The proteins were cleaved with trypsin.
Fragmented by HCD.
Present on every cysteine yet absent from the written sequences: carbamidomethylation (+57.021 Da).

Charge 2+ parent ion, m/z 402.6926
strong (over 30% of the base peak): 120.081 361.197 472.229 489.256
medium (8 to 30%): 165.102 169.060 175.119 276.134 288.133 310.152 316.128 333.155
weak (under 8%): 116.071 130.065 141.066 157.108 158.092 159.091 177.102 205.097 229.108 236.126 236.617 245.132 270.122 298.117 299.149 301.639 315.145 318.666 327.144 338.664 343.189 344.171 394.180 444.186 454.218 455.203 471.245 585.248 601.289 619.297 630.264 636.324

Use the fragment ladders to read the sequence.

Taking the precursor at m/z 402.6926 with its charge of 2+, we get a neutral mass of 803.371 Da.

The y series goes from the C-terminus, and its starting value is water plus a proton (19.018):
y1 175.119: +156.101 = R
y2 361.197: +186.078 = W
y3 489.256: +128.059 = Q
y4 636.324: +147.068 = F
The gap from the last y ion to the whole peptide (MH+) is 168.05, which corresponds to a stretch that the mass alone does not identify

We read the b series from the N-terminus, starting from a proton (1.007):
b 169.060: +168.053 = a stretch that the mass alone does not identify
b 316.128: +147.068 = F
b 444.186: +128.058 = Q
b 630.264: +186.078 = W
Interval from the last b ion to the full peptide (MH+ less H2O): 156.10 = R

Sequence with mass gaps: [gap 168.053]FQWR.

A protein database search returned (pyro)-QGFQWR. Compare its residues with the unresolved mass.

168.053 Da is (pyro)-QG, whose residues add up to 168.053.
Its calculated mass is 803.371 Da, and the precursor gives 803.371.

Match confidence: strong
Labelled peaks: 175.119 = y1 | 361.197 = y2 | 489.256 = y3 | 636.324 = y4 | 318.666 = y4 2+ | 169.060 = b2 | 316.128 = b3 | 444.186 = b4 | 630.264 = b5 | 157.108 = y1-H2O | 158.092 = y1-NH3 | 343.189 = y2-H2O | 344.171 = y2-NH3 | 471.245 = y3-H2O | 472.229 = y3-NH3 | 619.297 = y4-NH3 | 310.152 = y4-NH3 2+ | 338.664 = y5-NH3 2+ | 298.117 = b3-H2O | 141.066 = a2 | 288.133 = a3 | 394.180 = prec-NH3 2+ | 177.102 = int(GF-CO) | 205.097 = int(GF) | 276.134 = int(FQ) | 315.145 = int(QW) | 333.155 = int(GFQ) | 120.081 = imm(F) | 159.091 = imm(W)